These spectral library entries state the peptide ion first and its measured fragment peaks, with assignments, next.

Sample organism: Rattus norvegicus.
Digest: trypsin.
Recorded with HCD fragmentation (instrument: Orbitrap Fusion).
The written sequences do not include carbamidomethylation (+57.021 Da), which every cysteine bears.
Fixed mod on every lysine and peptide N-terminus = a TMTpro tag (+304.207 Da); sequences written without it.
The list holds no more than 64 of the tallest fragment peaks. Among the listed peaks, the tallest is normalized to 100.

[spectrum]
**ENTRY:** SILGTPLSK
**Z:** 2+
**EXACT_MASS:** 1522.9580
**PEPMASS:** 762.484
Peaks
120.081; 20%
136.076; 23%
156.077; 15%
158.092; 11%
173.499; 80%
175.119; 43%
230.170; 79%
232.177; 16%
233.180; 30%
235.119; 15%
245.181; 10%
248.194; 12%
253.130; 19%
305.214; 100% = cleaved tag
323.225; 17%
348.257; 14%
364.251; 10% = a1
376.288; 10%
388.288; 32%
390.304; 39%
392.247; 45% = b1
406.262; 12%
418.299; 84%
419.257; 14%
420.242; 23%
420.325; 10%
434.256; 12%
451.320; 89% = y1
466.331; 43%
477.335; 16% = a2
505.330; 41% = b2
521.346; 11%
538.352; 23% = y2
552.367; 10%
564.331; 10%
564.404; 9%
579.415; 33%
618.414; 24% = b3
620.357; 45%
647.368; 9%
675.436; 20% = b4
677.379; 17%
677.415; 13%
678.484; 16%
733.448; 12%
748.451; 10%
748.489; 67% = y4
749.520; 33%
753.977; 18% = precursor-NH3 2+
776.447; 22%
776.484; 29% = b5
847.485; 24%
905.610; 83%
906.557; 22% = y6
946.552; 22%
1019.640; 15% = y7
1020.637; 16% = y7 isotope
1106.654; 11%
1107.668; 40%
1295.795; 9%
1363.823; 38%
1366.832; 33%
1367.834; 39%
1369.841; 60%
Posterior probability: 0.99

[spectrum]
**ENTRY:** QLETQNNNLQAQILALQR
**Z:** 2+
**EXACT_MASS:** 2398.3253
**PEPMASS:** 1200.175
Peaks
120.081; 8%
159.091; 10%
173.497; 19%
173.502; 19%
175.119; 16% = y1
230.170; 45%
232.177; 11%
233.180; 20%
243.109; 10%
267.109; 23%
305.214; 63% = cleaved tag
320.135; 9%
388.288; 20%
390.304; 9%
405.278; 14% = a1
408.260; 15%
418.298; 28%
433.273; 48% = b1
436.255; 49%
451.320; 79%
453.173; 10%
487.299; 19% = y4
546.357; 14% = b2
547.341; 16%
548.373; 100%
563.769; 16%
566.347; 22%
594.338; 7%
600.383; 13% = y5
622.334; 33%
645.426; 10%
658.420; 11%
659.405; 20%
662.368; 34%
675.399; 25% = b3
676.431; 11%
688.840; 21%
713.415; 15%
713.467; 9% = y6
753.361; 20%
769.403; 14%
776.447; 8% = b4
788.879; 8%
800.447; 36%
846.394; 15%
884.430; 34%
892.458; 17%
904.506; 10% = b5
912.563; 14% = y8
915.042; 8%
956.536; 14%
977.521; 17%
998.474; 16%
1006.501; 25%
1015.498; 11%
1040.620; 13% = y9
1043.570; 15%
1098.536; 9%
1126.532; 36%
1164.583; 9%
1191.658; 8% = precursor-NH3 2+
1239.615; 33%
1345.161; 9%
1724.942; 9% = y15
Posterior probability: 0.99

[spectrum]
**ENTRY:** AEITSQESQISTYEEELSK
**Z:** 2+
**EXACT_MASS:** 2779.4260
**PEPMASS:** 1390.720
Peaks
136.076; 4% = Imm-Y
173.500; 39%
192.035; 3%
204.086; 3%
230.170; 26%
232.177; 5%
233.180; 15%
241.082; 4%
265.118; 3% = TY internal
305.214; 33% = cleaved tag
327.129; 3% = SQE-H2O internal
345.140; 5% = SQE internal
348.257; 15% = a1
376.251; 52% = b1
388.135; 4% = EEE internal
388.288; 11%
422.154; 4% = YEE internal
451.320; 48% = y1
477.299; 13% = a2
504.290; 4%
505.294; 100% = b2
532.283; 5%
538.352; 58% = y2
574.213; 4%
586.249; 4%
590.383; 14% = a3
618.378; 47% = b3
628.295; 3%
632.394; 3%
651.435; 30% = y3
675.399; 9%
675.434; 4%
691.430; 3% = a4
701.415; 6% = b4-H2O
719.426; 33% = b4
762.466; 5% = y4-H2O
780.477; 18% = y4
788.449; 8% = b5-H2O
806.457; 14% = b5
823.482; 7%
891.510; 5% = y5-H2O
909.520; 13% = y5
916.505; 6% = b6-H2O
934.516; 10% = b6
991.528; 4%
1020.553; 4% = y6-H2O
1035.565; 5% = a7
1038.564; 10% = y6
1056.064; 4%
1063.558; 17% = b7
1150.591; 8% = b8
1151.592; 9% = b8 isotope
1167.618; 5%
1174.586; 3%
1174.664; 4%
1201.626; 7% = y7
1251.655; 4%
1260.640; 5% = b9-H2O
1261.638; 5% = b9-H2O isotope
1278.648; 12% = b9
1302.672; 4% = y8
1382.715; 6%
1479.768; 4%
1503.791; 5%
Posterior probability: 0.99

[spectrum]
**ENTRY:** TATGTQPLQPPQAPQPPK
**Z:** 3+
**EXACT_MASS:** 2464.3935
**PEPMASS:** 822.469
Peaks
173.500; 19%
175.119; 4%
183.149; 5%
226.119; 9%
230.170; 21%
232.177; 5%
233.180; 8%
297.156; 4% = PQA internal
305.215; 21% = cleaved tag
323.172; 11% = QPP internal
323.216; 6% = y3 2+
339.202; 3% = QPL internal
348.257; 4%
364.251; 3%
366.214; 6%
376.252; 3%
388.288; 6%
394.208; 9% = PPQA internal
406.262; 10% = b1
414.176; 9%
418.299; 4%
434.257; 20%
451.320; 27% = y1
477.299; 4% = b2
505.330; 3%
508.341; 4%
517.294; 5%
548.373; 100% = y2
578.346; 4% = b3
581.293; 6%
619.320; 5% = PPQAPQ internal
632.372; 16% = y9 2+
645.425; 31% = y3
647.441; 10%
649.362; 6%
703.376; 4%
707.407; 3%
736.415; 3% = b5
739.379; 3%
767.372; 5%
776.483; 6%
781.447; 4%
790.452; 68%
804.419; 5%
846.463; 3% = b6-H2O
864.473; 16% = b6
870.538; 7% = y5
877.531; 5%
933.463; 19%
979.447; 3%
997.460; 15%
1004.536; 3%
1032.530; 22%
1063.609; 3%
1074.610; 3% = b8
1091.635; 4%
1096.529; 15%
1202.665; 4% = b9
1263.743; 4% = y9
1419.760; 8%
1422.771; 7%
1424.780; 8%
1483.779; 4%
1488.780; 4%
Posterior probability: 0.99

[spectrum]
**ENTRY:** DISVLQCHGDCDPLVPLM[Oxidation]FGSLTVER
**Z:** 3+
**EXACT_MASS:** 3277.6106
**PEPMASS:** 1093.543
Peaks
173.496; 5%
173.501; 20%
175.119; 20% = y1
183.149; 14% = PL-CO internal
211.144; 13% = PL internal
230.170; 9%
233.180; 6%
242.150; 6% = LQ internal
270.102; 5% = CH-CO internal
298.097; 8% = CH internal
304.162; 5% = y2
305.214; 10% = cleaved tag
348.257; 5%
351.211; 5%
358.179; 5% = PLM[Oxidation] internal
403.230; 7% = y3
416.758; 4%
418.299; 5%
420.241; 36% = b1
451.320; 11%
470.146; 5% = CHGD internal
504.278; 8% = y4
533.325; 13% = b2
585.172; 18%
602.347; 6% = b3-H2O
615.335; 8%
620.358; 22% = b3
629.332; 9% = b8 2+
657.843; 8% = b9 2+
658.345; 9% = b9 2+ isotope
691.431; 7% = a4
701.414; 8% = b4-H2O
715.357; 25% = b10 2+
719.426; 47% = b4
745.202; 8%
761.415; 14% = y7
781.374; 8%
795.372; 10% = b11 2+
807.381; 5%
832.510; 32% = b5
843.881; 11% = b12-H2O 2+
844.379; 15% = b12-NH3 2+
849.533; 6%
852.885; 96% = b12 2+
901.412; 18% = b13 2+
908.484; 16% = y8
943.954; 13%
944.457; 16%
949.450; 4% = b14-NH3 2+
957.953; 24% = b14 2+
960.568; 24% = b6
986.346; 7%
991.521; 7% = y9-CH4SO
993.992; 6%
1007.489; 9% = b15 2+
1104.602; 5% = y10-CH4SO
1120.598; 13% = b7
1201.656; 100% = y11-CH4SO
1265.656; 28% = y11
1300.725; 9% = y12-CH4SO
1510.863; 30% = y14-CH4SO
1547.634; 4%
1574.861; 5% = y14
1958.968; 4%
Posterior probability: 0.99

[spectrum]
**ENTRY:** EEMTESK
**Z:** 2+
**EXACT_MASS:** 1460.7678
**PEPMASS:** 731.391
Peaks
173.150; 14%
173.501; 19%
175.119; 7%
176.159; 6%
178.166; 7%
179.170; 11%
230.170; 90%
232.177; 21%
233.180; 49%
248.194; 11%
251.204; 7%
305.214; 70% = cleaved tag
376.251; 6%
376.287; 10%
388.288; 22%
392.247; 8%
404.283; 22%
406.262; 26% = a1
434.257; 83% = b1
451.320; 58% = y1
461.247; 15%
520.312; 18%
520.341; 5% = y2-H2O
535.305; 21% = a2
538.352; 82% = y2
552.367; 8%
563.299; 70% = b2
576.273; 11%
649.384; 8% = y3-H2O
650.873; 16%
666.345; 13% = a3
667.394; 27% = y3
674.424; 6%
694.340; 65% = b3
722.386; 14% = precursor-H2O 2+
751.362; 7%
767.392; 8% = a4
768.442; 35% = y4
777.377; 10% = b4-H2O
795.388; 45% = b4
896.435; 12% = a5
899.482; 26% = y5
906.420; 7% = b5-H2O
924.430; 59% = b5
983.468; 7% = a6
993.450; 6% = b6-H2O
999.487; 5%
1011.463; 21% = b6
1028.524; 29% = y6
1029.474; 16%
1087.643; 6%
1141.503; 5%
1157.567; 18%
1232.612; 23%
1282.627; 7%
1283.622; 18%
1286.632; 10%
1287.633; 12%
1289.641; 13%
1300.639; 52%
1301.639; 83%
1304.650; 57%
1305.652; 61%
1306.657; 100%
Posterior probability: 0.99